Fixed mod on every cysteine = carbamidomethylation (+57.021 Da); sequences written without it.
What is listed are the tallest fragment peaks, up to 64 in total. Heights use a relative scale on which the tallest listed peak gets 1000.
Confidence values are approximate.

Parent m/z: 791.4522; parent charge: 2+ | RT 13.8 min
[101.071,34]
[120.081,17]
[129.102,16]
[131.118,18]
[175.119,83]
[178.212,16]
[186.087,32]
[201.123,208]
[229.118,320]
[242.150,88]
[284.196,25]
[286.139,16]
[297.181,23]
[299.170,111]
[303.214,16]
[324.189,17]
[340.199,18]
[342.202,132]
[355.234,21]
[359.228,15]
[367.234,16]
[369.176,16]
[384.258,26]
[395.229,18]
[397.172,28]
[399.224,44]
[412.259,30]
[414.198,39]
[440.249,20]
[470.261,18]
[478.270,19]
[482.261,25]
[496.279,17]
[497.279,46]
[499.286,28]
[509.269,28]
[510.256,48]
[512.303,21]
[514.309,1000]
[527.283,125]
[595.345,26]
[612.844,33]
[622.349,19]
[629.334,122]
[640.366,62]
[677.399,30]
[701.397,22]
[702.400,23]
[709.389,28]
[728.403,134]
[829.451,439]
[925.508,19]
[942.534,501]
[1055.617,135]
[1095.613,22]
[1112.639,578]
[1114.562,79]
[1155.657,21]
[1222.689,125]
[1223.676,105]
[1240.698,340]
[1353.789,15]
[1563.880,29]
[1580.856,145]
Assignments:
175.12 → y1 +R
303.21 → y2 +K
514.31 → y4 +PN
629.33 → y5 +D
728.40 → y6 +V
829.45 → y7 +T
942.53 → y8 +L
1055.62 → y9 +L
1112.64 → y10 +G
1240.70 → y11 +Q
1353.79 → y12 +I
677.40 → y12^2
229.12 → b2 +DL
342.20 → b3 +I
470.26 → b4 +Q
527.28 → b5 +G
640.37 → b6 +L
497.28 → y4-17
925.51 → y8-17
1095.61 → y10-17
1222.69 → y11-18
1223.68 → y11-17
324.19 → b3-18
509.27 → b5-18
510.26 → b5-17
622.35 → b6-18
201.12 → a2
499.29 → a5
186.09 → int(QG)
242.15 → int(IQ)
284.20 → int(GLL)
299.17 → int(IQG)
340.20 → int(PNK)
355.23 → int(LIQ)
101.07 → immonium Q
Top candidate: DLIQGLLTVDPNKR
Match probability: 99%
Chemical formula: C69H120N20O22; Calculated mass: 1580.8886 Da; Error: +0.8 ppm; Stretches of unproven order: D1-L2, P11-N12

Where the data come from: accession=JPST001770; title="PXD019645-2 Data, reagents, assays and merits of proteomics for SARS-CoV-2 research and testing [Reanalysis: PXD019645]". Cleaved with trypsin. Instrument for these spectra: Orbitrap Fusion Lumos.